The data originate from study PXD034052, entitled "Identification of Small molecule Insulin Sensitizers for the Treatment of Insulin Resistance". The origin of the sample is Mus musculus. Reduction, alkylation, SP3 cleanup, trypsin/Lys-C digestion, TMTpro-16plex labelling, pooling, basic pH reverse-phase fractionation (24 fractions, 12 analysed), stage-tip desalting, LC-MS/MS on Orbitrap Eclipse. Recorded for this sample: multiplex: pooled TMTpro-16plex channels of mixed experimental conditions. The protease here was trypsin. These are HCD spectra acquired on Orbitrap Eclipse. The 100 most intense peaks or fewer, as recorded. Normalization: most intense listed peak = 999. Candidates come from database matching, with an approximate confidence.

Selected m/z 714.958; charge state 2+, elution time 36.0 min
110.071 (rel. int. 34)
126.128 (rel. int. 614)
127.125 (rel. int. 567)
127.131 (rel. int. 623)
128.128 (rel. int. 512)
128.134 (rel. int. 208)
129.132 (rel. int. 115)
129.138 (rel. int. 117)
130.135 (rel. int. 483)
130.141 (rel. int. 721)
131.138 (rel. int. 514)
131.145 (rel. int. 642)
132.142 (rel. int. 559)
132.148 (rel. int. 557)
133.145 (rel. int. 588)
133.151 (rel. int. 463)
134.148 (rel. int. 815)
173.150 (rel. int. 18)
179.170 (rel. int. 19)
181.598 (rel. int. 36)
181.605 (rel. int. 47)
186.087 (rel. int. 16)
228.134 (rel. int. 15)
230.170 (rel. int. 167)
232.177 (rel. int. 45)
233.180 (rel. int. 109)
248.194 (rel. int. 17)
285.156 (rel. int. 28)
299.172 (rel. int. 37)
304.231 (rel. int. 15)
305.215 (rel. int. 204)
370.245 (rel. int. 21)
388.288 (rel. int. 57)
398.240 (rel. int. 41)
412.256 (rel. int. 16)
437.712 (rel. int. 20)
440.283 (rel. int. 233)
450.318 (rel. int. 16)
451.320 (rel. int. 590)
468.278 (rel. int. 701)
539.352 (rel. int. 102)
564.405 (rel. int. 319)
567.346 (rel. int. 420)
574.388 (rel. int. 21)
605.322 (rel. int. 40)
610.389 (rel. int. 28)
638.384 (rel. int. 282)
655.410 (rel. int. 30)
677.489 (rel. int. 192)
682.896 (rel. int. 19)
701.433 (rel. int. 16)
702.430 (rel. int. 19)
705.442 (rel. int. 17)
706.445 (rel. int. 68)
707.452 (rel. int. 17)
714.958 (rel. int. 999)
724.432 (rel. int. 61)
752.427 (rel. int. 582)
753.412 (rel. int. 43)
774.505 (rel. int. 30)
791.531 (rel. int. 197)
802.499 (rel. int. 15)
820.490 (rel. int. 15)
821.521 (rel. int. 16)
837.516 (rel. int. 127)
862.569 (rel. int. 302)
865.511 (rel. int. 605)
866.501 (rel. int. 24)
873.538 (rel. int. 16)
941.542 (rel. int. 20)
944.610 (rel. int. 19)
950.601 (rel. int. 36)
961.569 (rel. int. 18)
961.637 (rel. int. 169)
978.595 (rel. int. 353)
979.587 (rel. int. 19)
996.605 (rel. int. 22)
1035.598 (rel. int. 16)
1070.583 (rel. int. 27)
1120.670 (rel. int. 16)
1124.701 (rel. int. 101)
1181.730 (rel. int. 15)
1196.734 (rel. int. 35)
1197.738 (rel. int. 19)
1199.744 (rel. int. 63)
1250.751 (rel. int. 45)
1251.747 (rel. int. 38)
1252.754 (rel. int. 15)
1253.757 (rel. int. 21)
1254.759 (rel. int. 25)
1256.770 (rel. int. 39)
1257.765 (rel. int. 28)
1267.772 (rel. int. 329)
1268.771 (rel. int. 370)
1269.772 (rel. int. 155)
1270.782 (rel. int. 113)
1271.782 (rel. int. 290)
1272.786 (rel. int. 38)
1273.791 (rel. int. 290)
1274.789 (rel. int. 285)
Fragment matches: {"451.320": "y1 +K[+304.2071]", "564.405": "y2 +I", "677.489": "y3 +L", "791.531": "y4 +N", "862.569": "y5 +A", "961.637": "y6 +V", "468.278": "b1 +[+304.2071]-Y", "567.346": "b2 +V", "638.384": "b3 +A", "752.427": "b4 +N", "865.511": "b5 +L", "978.595": "b6 +I", "774.505": "y4-NH3", "944.610": "y6-NH3", "961.569": "b6-NH3", "440.283": "a1", "539.352": "a2", "610.389": "a3", "724.432": "a4", "837.516": "a5", "950.601": "a6", "706.445": "prec-NH3^2", "714.958": "prec^2", "186.087": "internal AN", "228.134": "internal NL", "285.156": "internal VAN", "299.172": "internal ANL", "398.240": "internal VANL", "412.256": "internal ANLI", "305.215": "intact tag", "126.128": "reporter", "127.125": "reporter", "127.131": "reporter", "128.128": "reporter", "128.134": "reporter", "129.132": "reporter", "129.138": "reporter", "130.135": "reporter", "130.141": "reporter", "131.138": "reporter", "131.145": "reporter", "132.142": "reporter", "132.148": "reporter", "133.145": "reporter", "133.151": "reporter", "134.148": "reporter"}
Match: [+304.2071]-YVANLIK[+304.2071]
Match confidence: low
Other candidates: [+304.2071]-YVANLLK[+304.2071] [low]
Neutral mass: 1427.901 Da